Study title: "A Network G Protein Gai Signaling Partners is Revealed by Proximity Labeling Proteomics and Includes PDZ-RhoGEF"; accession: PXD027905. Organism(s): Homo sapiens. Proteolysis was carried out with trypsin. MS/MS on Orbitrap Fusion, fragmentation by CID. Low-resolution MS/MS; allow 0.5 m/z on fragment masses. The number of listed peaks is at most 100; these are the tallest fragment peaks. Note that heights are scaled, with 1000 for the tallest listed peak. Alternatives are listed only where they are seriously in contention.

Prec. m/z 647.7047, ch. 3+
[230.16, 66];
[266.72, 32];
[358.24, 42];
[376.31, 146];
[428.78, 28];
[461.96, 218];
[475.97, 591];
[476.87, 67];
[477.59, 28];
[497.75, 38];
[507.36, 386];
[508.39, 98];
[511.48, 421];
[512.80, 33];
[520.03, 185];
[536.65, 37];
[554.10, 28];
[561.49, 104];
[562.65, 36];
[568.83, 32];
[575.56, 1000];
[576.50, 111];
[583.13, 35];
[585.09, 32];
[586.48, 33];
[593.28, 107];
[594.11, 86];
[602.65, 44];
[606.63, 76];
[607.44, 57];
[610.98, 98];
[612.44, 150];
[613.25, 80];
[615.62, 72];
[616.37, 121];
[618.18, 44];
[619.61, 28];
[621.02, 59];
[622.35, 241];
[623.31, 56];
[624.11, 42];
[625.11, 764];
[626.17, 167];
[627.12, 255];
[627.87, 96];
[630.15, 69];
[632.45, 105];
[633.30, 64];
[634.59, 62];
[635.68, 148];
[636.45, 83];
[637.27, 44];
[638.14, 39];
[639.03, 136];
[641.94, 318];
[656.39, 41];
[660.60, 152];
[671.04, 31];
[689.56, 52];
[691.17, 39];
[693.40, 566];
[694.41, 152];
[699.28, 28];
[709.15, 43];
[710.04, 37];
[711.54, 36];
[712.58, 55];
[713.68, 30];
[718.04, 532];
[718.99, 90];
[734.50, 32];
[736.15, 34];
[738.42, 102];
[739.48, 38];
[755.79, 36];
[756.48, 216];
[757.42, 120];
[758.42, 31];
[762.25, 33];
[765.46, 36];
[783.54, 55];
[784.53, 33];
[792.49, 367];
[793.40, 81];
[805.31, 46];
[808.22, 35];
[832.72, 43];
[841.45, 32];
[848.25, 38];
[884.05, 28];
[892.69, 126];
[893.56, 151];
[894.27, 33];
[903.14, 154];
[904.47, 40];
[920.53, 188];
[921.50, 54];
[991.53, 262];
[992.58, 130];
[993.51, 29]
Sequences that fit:
  [TMT6plex]-QIATLH[Carbamidomethyl]AQVADMK[TMT6plex] | 0.90
PTMs: a TMT 6/10/11-plex tag on the N-terminus, carbamidomethylation on H6 and a TMT 6/10/11-plex tag on K13; Chemical formula: C79[13C]8H147N21[15N]2O24S; Precursor error: +0.2 ppm; Intensity explained: 59%; Cleavages seen: 8 of 12; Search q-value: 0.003; Measured neutral mass: 1940.092 Da
Annotation: 376.31 (y1); 475.97 (b6++); 507.36 (y2); 508.39 (y2 isotope); 511.48 (b7++); 575.56 (b8++); 593.28 (y8++); 622.35 (y3); 623.31 (y3 isotope); 625.11 (b9++); 641.94 (p-H2O+++); 660.60 (b10++); 693.40 (y4); 694.41 (y4 isotope); 718.04 (b11++); 738.42 (b5-H2O); 756.48 (b5); 757.42 (b5 isotope); 792.49 (y5); 793.40 (y5 isotope); 920.53 (y6); 921.50 (y6 isotope); 991.53 (y7); 992.58 (y7 isotope)